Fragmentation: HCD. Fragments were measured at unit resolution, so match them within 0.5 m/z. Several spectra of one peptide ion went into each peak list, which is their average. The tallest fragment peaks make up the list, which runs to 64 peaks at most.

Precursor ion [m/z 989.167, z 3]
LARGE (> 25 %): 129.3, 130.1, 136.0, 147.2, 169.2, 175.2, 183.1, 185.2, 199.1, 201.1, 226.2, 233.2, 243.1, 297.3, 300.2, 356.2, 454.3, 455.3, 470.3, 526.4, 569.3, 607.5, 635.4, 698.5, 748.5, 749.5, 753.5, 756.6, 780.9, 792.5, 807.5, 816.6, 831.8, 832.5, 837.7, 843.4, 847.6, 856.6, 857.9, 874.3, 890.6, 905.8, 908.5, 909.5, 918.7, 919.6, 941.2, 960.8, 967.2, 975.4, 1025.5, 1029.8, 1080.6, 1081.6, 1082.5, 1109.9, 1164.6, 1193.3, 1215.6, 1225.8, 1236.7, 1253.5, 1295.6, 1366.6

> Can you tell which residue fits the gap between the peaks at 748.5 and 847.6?
The gap equals 99.1 and corresponds to valine (V), which has a residue mass of 99.1.

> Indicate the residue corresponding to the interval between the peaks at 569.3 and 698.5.
The observed gap, 129.2, agrees with the residue mass of glutamate (E), 129.0.

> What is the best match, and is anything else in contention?
VVDLAHLVAAKWPGAAAAGSGDPLEDFC(+57.02)K (0.99)

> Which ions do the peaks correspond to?
908.5 → y7
748.5 → b7
635.4 → b6
909.5 → y7 isotope
918.7 → b9
847.6 → b8
1029.8 → b22^2+
1366.6 → y13
1295.6 → y12
698.5 → y5
199.1 → b2
1080.6 → y9
454.3 → y3
147.2 → y1
569.3 → y4
749.5 → b7 isotope
1109.9 → y22^2+
297.3 → b3-NH3